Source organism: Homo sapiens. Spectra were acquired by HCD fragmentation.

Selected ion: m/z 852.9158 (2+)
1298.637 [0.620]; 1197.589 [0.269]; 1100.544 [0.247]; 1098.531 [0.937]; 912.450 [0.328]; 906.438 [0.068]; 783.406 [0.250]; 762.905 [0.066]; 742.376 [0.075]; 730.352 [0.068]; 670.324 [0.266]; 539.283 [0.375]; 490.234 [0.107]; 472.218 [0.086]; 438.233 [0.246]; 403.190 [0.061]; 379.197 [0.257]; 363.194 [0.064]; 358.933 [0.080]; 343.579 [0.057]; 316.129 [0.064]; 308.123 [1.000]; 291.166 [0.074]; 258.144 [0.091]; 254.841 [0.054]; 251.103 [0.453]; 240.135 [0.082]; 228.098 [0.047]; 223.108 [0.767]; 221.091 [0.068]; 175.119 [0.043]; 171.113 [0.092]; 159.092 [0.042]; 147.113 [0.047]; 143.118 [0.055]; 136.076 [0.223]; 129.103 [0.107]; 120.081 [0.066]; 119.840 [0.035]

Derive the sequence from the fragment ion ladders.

A neutral mass of 1703.817 Da follows from the precursor at m/z 852.9158 with charge 2+.

y series, read from the C-terminus, starting from water plus a proton (19.018):
y1 147.113: +128.095 = K
y3 291.166: +144.053 = possibly G + S (order not shown)
y4 438.233: +147.067 = F
y5 539.283: +101.050 = T
y6 670.324: +131.041 = M
y7 783.406: +113.082 = L/I
y8 912.450: +129.044 = E
y9 1098.531: +186.081 = W
y10 1197.589: +99.058 = V
y11 1298.637: +101.048 = T
Difference between MH+ and the last y ion: 406.19 = unidentified residues

We read the b series from the N-terminus, starting from a proton (1.007):
b2 251.103: +250.096 = possibly S + Y (order not shown)
b3 308.123: +57.020 = G

Given the precursor mass, the b ion at 308.123 and the y ion at 1298.637 break bonds that are 99.07 apart: V

From these steps alone: <gap 250.096>GVTVWELMTF<gap 144.053>K. Leu and Ile weigh the same, so both are written L.

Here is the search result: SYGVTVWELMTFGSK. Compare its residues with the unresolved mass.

250.096: SY, 250.095 by calculation
144.053: GS, 144.053 by calculation
Calculated mass 1703.823 Da; observed 1703.817 Da.

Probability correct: 99%
What each peak is:
  120.081 imm(F)
  129.103 y1-H2O
  136.076 imm(Y)
  147.113 y1
  159.092 imm(W)
  221.091 internal YG
  223.108 a2
  240.135 internal GVT-H2O
  251.103 b2
  258.144 internal GVT
  291.166 y3
  308.123 b3
  316.129 internal WE
  438.233 y4
  490.234 b5-H2O
  539.283 y5
  670.324 y6
  783.406 y7
  912.450 y8
  1098.531 y9
  1197.589 y10
  1298.637 y11